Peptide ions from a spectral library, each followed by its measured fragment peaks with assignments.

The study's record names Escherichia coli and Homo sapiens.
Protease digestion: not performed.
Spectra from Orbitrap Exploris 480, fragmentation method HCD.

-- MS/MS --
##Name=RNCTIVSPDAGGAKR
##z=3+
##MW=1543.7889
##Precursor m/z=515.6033
588.293 100 (b5)
771.413 91 (y8)
129.102 88
386.209 70 (y8++)
774.394 61 (b7)
687.361 60 (b6)
110.071 56
559.333 56 (y6)
674.359 52 (y7)
858.442 43 (y9)
488.296 41 (y5)
659.367 28 (a6)
136.076 28
475.208 27 (b4)
242.998 23
670.386 22
560.324 21
213.087 20 (int(PD))
511.488 20
175.119 19 (y1)
261.009 19
120.081 18
429.724 18 (y9++)
746.400 17 (a7)
505.775 17
159.113 16
156.077 16
756.382 15 (b7-H2O)
986.480 14 (b9)
244.996 14
185.092 13 (int(SP))
511.688 12
280.170 12 (y6++)
263.007 12
446.234 11
821.352 11
644.370 11
300.119 11 (int(SPD))
183.150 10
173.093 10
Probability: 99%

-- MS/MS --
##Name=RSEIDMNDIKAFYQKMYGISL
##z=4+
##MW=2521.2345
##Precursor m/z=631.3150
219.134 100 (y2)
961.403 83 (b8)
132.102 68 (y1)
1074.490 58 (b9)
601.294 48 (b5)
129.102 40
173.128 31
864.922 26
637.314 25 (b11++)
136.076 25 (imm Y)
732.335 18 (b6)
759.380 17
201.123 15 (y2-H2O)
856.414 15 (b14++)
267.116 14 (int(MY-CO))
486.267 13 (b4)
1091.516 12
628.308 12 (b11-H2O++)
920.458 11 (b15++)
710.844 10 (b12++)
651.655 10
593.311 9
352.132 9 (int(MYG))
373.183 9 (b3)
1202.605 8
638.328 8
120.081 8 (imm F)
481.206 8 (b8++)
651.981 8
846.373 8 (b7)
792.385 7 (b13++)
295.111 6 (int(MY))
928.968 6
510.273 6 (int(KAFY))
985.982 6 (b16++)
259.108 6
1096.024 6 (b18++)
143.118 6 (int(GI-CO))
171.113 5 (int(GI))
155.118 5
Probability: 99%